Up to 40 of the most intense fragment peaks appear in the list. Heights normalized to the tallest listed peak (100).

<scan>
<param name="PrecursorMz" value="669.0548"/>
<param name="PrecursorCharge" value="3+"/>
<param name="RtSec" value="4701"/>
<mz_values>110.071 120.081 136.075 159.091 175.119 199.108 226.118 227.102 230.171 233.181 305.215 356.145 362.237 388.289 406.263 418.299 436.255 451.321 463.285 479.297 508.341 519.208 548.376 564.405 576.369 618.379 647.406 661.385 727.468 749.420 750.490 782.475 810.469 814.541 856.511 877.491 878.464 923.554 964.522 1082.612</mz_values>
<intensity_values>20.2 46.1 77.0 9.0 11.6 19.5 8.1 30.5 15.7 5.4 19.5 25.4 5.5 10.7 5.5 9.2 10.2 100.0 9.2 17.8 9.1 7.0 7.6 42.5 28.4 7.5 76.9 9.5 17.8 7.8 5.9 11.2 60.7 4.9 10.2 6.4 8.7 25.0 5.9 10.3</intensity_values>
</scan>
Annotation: y1 +K(tmtpro) 451.32 | y2 +I 564.41 | y3 +Y 727.47 | y4 +E 856.51 | y6 +PE 1082.61 | b1 +(tmtpro)-G 362.24 | b2 +T 463.29 | b3 +L 576.37 | b4 +A 647.41 | b5 +Y 810.47 | b6 +L 923.55 | a3 548.38 | a5 782.48 | internal PE-CO 199.11 | internal PE 227.10 | internal PEE 356.15 | internal PEEY 519.21 | imm Y 136.08 | intact tag 305.22
Candidates:
1) (tmtpro)-GTLAYLPEEYIK(tmtpro) (99%)
PTMs: a TMTpro tag on the N-terminus and a TMTpro tag on K12
Formula: C82[13C]14H151N15[15N]4O26
Calculated monoisotopic mass: 2004.1429 Da
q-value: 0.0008
Organism: Homo sapiens

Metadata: The sample under study is from Homo sapiens. Conditions of this sample: material: cells. The digesting enzyme was trypsin. The spectra were recorded with HCD fragmentation.